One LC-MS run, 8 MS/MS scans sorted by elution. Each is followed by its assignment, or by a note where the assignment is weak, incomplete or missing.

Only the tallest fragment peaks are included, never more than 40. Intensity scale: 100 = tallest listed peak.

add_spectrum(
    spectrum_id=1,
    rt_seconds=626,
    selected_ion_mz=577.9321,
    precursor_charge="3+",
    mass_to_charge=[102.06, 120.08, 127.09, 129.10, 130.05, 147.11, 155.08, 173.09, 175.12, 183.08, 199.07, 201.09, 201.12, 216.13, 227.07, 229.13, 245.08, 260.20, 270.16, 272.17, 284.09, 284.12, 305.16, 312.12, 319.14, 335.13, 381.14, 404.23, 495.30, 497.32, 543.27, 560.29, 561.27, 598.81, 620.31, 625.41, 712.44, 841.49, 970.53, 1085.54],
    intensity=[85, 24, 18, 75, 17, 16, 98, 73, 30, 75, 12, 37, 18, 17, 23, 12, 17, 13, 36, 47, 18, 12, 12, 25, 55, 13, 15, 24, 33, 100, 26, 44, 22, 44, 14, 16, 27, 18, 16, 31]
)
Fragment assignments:
y1: 175.12
y2: 272.17
y4: 497.32
y5: 625.41
y6: 712.44
y7: 841.49
y8: 970.53
b2: 201.09
b2-18: 183.08
b3-18: 312.12
a1: 102.06
a2: 173.09
GP-28 internal: 127.09
GP internal: 155.08
SK internal: 216.13
ED-18 internal: 227.07
ED internal: 245.08
Sequences that fit:
* EAEDGPM[Dioxidation]EESKPKPR (prob. 85%)
* anything else (prob. 15%)
Theoretical neutral mass: 1730.7781 Da
Precursor mass error: -2.1 ppm
Intensity explained: 55%
Organism: Homo sapiens
Residues whose order the peaks leave open: E1-A2, E3-M7, P12-K13

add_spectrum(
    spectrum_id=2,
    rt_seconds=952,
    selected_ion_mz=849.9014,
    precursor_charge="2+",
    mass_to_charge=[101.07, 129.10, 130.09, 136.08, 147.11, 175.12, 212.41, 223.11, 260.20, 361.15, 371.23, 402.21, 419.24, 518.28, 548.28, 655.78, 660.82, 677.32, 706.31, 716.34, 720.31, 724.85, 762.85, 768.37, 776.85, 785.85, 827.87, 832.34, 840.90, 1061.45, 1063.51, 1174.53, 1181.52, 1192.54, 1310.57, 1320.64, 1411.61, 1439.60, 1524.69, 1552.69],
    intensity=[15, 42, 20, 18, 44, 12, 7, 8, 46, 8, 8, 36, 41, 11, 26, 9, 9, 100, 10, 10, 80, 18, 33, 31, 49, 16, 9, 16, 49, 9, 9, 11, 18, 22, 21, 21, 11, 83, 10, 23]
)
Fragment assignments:
y1: 147.11
y2: 260.20
y4: 518.28
y8: 1063.51
y9: 1192.54
y10: 1320.64
y10^2: 660.82
y11^2: 724.85
y12^2: 768.37
b9: 1181.52
b10: 1310.57
b10^2: 655.78
b11: 1439.60
b11^2: 720.31
b12: 1552.69
b12^2: 776.85
y1-18: 129.10
y1-17: 130.09
y3-18: 371.23
y9-18: 1174.53
y11-17^2: 716.34
b3-18: 361.15
a2: 223.11
a11: 1411.61
a12: 1524.69
p-18^2: 840.90
imm(Q): 101.07
imm(Y): 136.08
Sequences that fit:
* YSQKED[Dehydrated]RYEEEIK (prob. 70%)
* YSQKEDRYE[Dehydrated]EEIK (prob. 15%)
* anything else (prob. 15%)
Too few site-determining ions to place the modification firmly.
Organism: Homo sapiens

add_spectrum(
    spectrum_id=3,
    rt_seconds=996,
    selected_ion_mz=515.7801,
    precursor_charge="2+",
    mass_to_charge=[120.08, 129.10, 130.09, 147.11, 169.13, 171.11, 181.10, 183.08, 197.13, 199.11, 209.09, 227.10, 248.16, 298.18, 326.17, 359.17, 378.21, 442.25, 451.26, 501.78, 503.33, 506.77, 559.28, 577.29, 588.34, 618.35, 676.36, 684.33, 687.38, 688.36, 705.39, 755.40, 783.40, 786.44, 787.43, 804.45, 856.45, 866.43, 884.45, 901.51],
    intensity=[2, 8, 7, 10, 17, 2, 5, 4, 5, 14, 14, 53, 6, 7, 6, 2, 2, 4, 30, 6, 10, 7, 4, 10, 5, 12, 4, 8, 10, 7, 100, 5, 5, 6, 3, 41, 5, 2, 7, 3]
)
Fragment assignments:
y1: 147.11
y2: 248.16
y4: 503.33
y5: 618.35
y6: 705.39
y7: 804.45
y8: 901.51
y8^2: 451.26
b2: 227.10
b3: 326.17
b6: 684.33
b7: 783.40
b8: 884.45
y1-18: 129.10
y1-17: 130.09
y6-18: 687.38
y6-17: 688.36
y7-18: 786.44
y7-17: 787.43
y8-18^2: 442.25
b2-18: 209.09
b8-18: 866.43
a2: 199.11
a3: 298.18
a7: 755.40
a8: 856.45
p-18^2: 506.77
PV-28 internal: 169.13
PV internal: 197.13
SDR internal: 359.17
Sequences that fit:
* [Formyl]-TPVSDRVTK (prob. 65%)
* T[Formyl]PVSDRVTK (prob. 25%)
Too few site-determining ions to place the modification firmly.
Organism: Homo sapiens

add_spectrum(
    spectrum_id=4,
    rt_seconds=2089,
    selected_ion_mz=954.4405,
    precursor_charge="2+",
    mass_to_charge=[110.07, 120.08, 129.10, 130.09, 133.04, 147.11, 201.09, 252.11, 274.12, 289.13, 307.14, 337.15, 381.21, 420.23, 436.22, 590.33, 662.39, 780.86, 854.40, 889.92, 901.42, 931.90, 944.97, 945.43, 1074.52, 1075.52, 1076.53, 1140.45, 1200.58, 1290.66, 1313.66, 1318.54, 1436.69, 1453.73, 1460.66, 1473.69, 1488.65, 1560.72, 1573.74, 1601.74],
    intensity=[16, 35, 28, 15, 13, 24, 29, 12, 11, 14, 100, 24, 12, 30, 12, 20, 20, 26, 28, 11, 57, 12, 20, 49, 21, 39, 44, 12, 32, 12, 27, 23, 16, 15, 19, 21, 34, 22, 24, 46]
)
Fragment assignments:
y1: 147.11
y2: 307.14
y3: 420.23
y5: 590.33
y10: 1200.58
y11: 1313.66
y12: 1473.69
y13: 1560.72
y13^2: 780.86
y14^2: 854.40
y15^2: 889.92
b2: 201.09
b11: 1318.54
b13: 1488.65
b14: 1601.74
y1-18: 129.10
y1-17: 130.09
y2-18: 289.13
a13: 1460.66
a14: 1573.74
p-18^2: 945.43
C[Carbamidomethyl]I internal: 274.12
D[Dehydrated]GII internal: 381.21
imm(F): 120.08
imm(C(cam)): 133.04
Sequences that fit:
* EAFSC[Carbamidomethyl]IDQNRD[Dehydrated]GIIC[Carbamidomethyl]K (prob. 45%)
* EAFSC[Carbamidomethyl]ID[Dehydrated]QNRDGIIC[Carbamidomethyl]K (prob. 45%)
* anything else (prob. 10%)
Too few site-determining ions to place the modification firmly.
Organism: Homo sapiens

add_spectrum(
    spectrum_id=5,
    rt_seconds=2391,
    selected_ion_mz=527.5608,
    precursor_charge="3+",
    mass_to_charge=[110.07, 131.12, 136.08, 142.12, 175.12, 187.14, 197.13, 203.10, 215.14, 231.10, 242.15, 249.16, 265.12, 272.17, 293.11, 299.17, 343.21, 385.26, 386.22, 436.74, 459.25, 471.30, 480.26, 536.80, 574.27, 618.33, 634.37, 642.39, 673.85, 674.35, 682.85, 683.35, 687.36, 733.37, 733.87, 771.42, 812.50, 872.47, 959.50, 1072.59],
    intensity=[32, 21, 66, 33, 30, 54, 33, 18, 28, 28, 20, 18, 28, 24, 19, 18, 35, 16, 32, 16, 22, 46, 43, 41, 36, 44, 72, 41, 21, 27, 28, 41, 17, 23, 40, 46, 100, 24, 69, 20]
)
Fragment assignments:
y1: 175.12
y3: 459.25
y4: 574.27
y5: 687.36
imm(H): 110.07
imm(Y): 136.08
Sequences that fit:
* [Formyl]-NC[Carbamidomethyl]WQNYLDFHR (prob. 35%)
* anything else (prob. 65%)

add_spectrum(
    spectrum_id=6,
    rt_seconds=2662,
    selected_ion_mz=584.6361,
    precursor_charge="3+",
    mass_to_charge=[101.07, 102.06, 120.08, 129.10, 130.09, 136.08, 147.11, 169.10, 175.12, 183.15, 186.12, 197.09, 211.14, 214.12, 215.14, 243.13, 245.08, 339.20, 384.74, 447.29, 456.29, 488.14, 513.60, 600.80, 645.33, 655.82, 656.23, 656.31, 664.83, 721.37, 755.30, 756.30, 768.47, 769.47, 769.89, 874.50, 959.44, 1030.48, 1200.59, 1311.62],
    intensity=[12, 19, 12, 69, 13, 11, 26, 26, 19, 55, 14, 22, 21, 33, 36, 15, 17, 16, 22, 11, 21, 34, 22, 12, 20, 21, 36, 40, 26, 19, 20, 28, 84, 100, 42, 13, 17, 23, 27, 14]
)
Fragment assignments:
y1: 147.11
y7: 959.44
y8: 1030.48
y10: 1200.59
y10^2: 600.80
y11^2: 664.83
y12^2: 721.37
y13^2: 769.89
y13^3: 513.60
b2: 214.12
y1-18: 129.10
y1-17: 130.09
y11-17: 1311.62
y11-18^2: 655.82
y11-17^2: 656.31
b2-17: 197.09
a2: 186.12
PIQ internal: 339.20
imm(Q): 101.07
imm(E): 102.06
imm(Y): 136.08
Sequences that fit:
* VNPIQGLASKW[Trp->Kynurenin]DYEK (prob. 85%)
* anything else (prob. 15%)
Theoretical neutral mass: 1750.8890 Da
Precursor mass error: -1.4 ppm
Intensity explained: 46%
Organism: Homo sapiens
Residues whose order the peaks leave open: V1-N2, G6-L7, S9-E14

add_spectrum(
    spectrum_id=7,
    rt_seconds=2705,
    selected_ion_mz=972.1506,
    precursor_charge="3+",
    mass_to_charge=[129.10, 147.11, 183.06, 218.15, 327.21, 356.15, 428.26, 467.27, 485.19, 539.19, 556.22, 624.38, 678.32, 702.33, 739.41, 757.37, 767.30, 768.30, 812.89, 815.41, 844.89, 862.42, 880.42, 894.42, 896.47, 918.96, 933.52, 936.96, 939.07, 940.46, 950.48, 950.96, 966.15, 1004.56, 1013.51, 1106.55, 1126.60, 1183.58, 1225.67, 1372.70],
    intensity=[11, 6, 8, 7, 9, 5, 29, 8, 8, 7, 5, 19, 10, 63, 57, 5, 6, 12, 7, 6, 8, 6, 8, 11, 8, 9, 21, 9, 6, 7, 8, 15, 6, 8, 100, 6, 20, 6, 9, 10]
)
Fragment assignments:
y1: 147.11
y2: 218.15
y6: 702.33
y7: 815.41
y9: 1013.51
y10: 1126.60
y11: 1225.67
b3: 327.21
b4: 428.26
b6: 624.38
b7: 739.41
y1-18: 129.10
b12-17^2: 678.32
p-18^3: 966.15
PEE internal: 356.15
PEEE internal: 485.19
PEEEA internal: 556.22
Sequences that fit:
* RVATPVDW[Dioxidation]KDGDSVMVLPTIPEEEAK (prob. 25%)
* RVATPVDWKDGDSVM[Dioxidation]VLPTIPEEEAK (prob. 10%)
* anything else (prob. 65%)
Too few site-determining ions to place the modification firmly.

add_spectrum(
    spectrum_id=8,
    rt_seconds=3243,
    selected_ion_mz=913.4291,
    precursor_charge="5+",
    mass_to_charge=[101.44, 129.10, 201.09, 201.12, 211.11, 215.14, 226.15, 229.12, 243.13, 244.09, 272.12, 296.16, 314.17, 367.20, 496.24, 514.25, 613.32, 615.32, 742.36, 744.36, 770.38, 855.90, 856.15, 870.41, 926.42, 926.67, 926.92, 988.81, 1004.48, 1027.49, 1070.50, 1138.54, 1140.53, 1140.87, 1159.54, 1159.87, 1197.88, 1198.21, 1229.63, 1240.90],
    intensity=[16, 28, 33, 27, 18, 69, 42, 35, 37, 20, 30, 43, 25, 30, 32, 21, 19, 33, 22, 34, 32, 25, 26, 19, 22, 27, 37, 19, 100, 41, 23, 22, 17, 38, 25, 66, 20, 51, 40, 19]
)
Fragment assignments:
y7: 744.36
y9: 1004.48
y11: 1229.63
y11^2: 615.32
y13^2: 770.38
y25^3: 988.81
y29^3: 1140.53
y30^3: 1159.54
y31^3: 1197.88
b2: 243.13
b3: 314.17
b5: 514.25
b6: 613.32
b7: 742.36
b3-18: 296.16
b4-18: 367.20
b5-18: 496.24
a2: 215.14
AE internal: 201.09
EV-28 internal: 201.12
EV-18 internal: 211.11
PK internal: 226.15
EV internal: 229.12
QD internal: 244.09
AAE internal: 272.12
y29^3 isotope: 1140.87
y30^3 isotope: 1159.87
y31^3 isotope: 1198.21
Sequences that fit:
* ELAAEVEVQDGPNEDGEMFM[Oxidation]RPGKLFDYFPKPYPNSEAAR via the M+3 peak (prob. 30%)
* ELAAEVEVQDGPNEDGEM[Oxidation]FMRPGKLFDYFPKPYPNSEAAR via the M+3 peak (prob. 30%)
* ELAAEVEVQDGPNEDGEMFMRP[Oxidation]GKLFDYFPKPYPNSEAAR via the M+3 peak (prob. 25%)
* anything else (prob. 15%)
Too few site-determining ions to place the modification firmly.
Organism: Homo sapiens

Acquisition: The sample derives from Homo sapiens. Experimental condition: material: right atrium biopsy; clinical group: mitral valve regurgitation; fraction: 4. Proteolysis: trypsin. The peptide ions were fragmented by HCD; the mass spectrometer was Q Exactive.